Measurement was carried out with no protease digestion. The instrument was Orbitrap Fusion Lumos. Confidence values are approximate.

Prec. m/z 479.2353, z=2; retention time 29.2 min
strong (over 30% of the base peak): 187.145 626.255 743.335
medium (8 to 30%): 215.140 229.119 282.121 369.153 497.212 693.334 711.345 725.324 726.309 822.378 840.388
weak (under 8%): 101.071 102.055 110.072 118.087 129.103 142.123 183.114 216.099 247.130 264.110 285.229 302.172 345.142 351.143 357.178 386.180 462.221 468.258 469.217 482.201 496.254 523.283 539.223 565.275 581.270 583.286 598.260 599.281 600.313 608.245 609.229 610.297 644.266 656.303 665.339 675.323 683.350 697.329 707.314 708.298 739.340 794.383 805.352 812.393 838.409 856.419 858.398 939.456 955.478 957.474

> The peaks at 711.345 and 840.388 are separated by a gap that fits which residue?
The spacing comes out at 129.043. That corresponds to glutamate (E), residue mass 129.043.

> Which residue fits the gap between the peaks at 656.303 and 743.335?
The interval measures 87.032 and matches serine (S), residue mass 87.032.

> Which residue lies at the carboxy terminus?
The residue is valine (V).

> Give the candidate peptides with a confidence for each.
1. TLSGHSQEV [99%]

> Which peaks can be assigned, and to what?
187.145 a2 | 743.335 y7 | 840.388 b8 | 215.140 b2 | 725.324 y7-H2O | 711.345 b7 | 282.121 int(SGH) | 726.309 y7-NH3 | 369.153 int(SGHS) | 229.119 y2-H2O | 822.378 b8-H2O | 693.334 b7-H2O | 856.419 y8 | 599.281 y5 | 118.087 y1 | 656.303 y6 | 812.393 a8 | 583.286 b6 | 496.254 b5 | 110.072 immonium H | 101.071 immonium Q | 264.110 int(SGH-H2O) | 683.350 a7 | 462.221 y4 | 482.201 int(HSQE) | 247.130 y2 | 102.055 immonium E | 468.258 a5 | 345.142 int(SQE) | 565.275 b6-H2O | 581.270 y5-H2O | 357.178 y3-H2O | 838.409 y8-H2O | 216.099 int(SQ) | 302.172 b3